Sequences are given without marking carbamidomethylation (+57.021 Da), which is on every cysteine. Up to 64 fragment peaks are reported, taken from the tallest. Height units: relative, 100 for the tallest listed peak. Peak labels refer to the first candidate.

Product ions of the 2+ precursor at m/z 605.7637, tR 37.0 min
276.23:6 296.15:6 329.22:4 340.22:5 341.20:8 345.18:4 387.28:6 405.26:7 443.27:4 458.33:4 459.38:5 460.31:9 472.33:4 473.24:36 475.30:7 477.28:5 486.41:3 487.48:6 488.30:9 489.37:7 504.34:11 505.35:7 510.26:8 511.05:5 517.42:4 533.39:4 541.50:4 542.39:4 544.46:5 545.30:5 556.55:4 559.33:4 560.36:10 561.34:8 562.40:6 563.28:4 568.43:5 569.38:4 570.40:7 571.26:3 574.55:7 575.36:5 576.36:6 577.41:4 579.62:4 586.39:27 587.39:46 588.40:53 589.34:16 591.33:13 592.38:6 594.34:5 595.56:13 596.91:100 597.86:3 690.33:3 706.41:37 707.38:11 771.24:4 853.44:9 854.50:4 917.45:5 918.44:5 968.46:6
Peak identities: 276.23 (y2); 405.26 (y3); 504.34 (y4); 591.33 (y5); 706.41 (y6); 853.44 (y7); 968.46 (y8); 387.28 (y3-H2O); 486.41 (y4-H2O); 340.22 (b3-H2O); 341.20 (b3-NH3); 488.30 (b4-NH3); 690.33 (b6-NH3); 917.45 (b8-H2O); 918.44 (b8-NH3); 477.28 (a4); 596.91 (precursor-H2O²⁺); 854.50 (y7 13C)
Likeliest peptide: QNDFN[Deamidated]SVEEK
P(correct): 98%
Mods: deamidation on N5
Monoisotopic mass: 1209.5150 Da
Matched intensity: 38%
From protein: Complement component C7 (C7, P10643)
Protein positions: 326-335
Measured neutral mass: 1209.513 Da

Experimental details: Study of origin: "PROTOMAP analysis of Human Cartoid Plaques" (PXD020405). The sample was prepared from Homo sapiens. The study compares the proteome of ruptured (ulcerated) regions of human carotid atherosclerotic plaques with stable plaque tissue from the same specimens, using the PROTOMAP approach. Enzyme used for proteolysis: trypsin. The peptide ions were fragmented by CID. Expect fragment mass errors of up to 0.5 m/z.